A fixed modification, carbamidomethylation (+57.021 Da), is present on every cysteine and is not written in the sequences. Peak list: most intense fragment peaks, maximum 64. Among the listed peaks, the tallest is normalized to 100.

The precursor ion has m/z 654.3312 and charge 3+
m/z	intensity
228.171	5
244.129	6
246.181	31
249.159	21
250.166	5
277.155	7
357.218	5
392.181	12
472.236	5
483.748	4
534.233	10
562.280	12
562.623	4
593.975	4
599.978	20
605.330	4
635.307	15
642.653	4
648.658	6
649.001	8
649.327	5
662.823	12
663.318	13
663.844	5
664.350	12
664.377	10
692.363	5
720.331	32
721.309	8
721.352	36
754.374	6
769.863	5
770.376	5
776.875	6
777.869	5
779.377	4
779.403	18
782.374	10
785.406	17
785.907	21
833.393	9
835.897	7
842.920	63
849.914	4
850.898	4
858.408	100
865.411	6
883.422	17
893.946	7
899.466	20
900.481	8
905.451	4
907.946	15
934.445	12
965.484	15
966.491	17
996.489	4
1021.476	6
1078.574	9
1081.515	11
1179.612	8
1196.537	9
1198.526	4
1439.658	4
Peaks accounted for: {"246.181": "y2+", "664.377": "y5+", "779.403": "y6+", "965.484": "y7+", "1078.574": "y8+", "1179.612": "y9+", "663.844": "y10++", "721.352": "y11++", "785.406": "y12++", "842.920": "y13++", "562.280": "y13+++", "899.466": "y14++", "599.978": "y14+++", "277.155": "b2+", "392.181": "b3+", "635.307": "b5+", "782.374": "b6+", "883.422": "b7+", "858.408": "b13++", "907.946": "b14++", "228.171": "y2-H2O+", "865.411": "b7-H2O+", "249.159": "a2+", "754.374": "a6+", "648.658": "precursor-NH3+++", "244.129": "int. DK", "534.233": "int. DRFD", "785.907": "y12++ 13C", "966.491": "y7+ 13C"}
Sequence: YLDKDFTLWDRFDVK (high)
PTMs: none
Formula: C93H133N21O26
Matched intensity: 68%
Cleavages seen: 12 of 14
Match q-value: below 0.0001
Residues whose order the peaks leave open: R11-D13

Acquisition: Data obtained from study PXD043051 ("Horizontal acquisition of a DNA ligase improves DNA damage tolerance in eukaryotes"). Sample from Adineta vaga. Experimental condition: material: whole animal soluble protein extract. Digestion: trypsin. Data acquired on timsTOF Pro.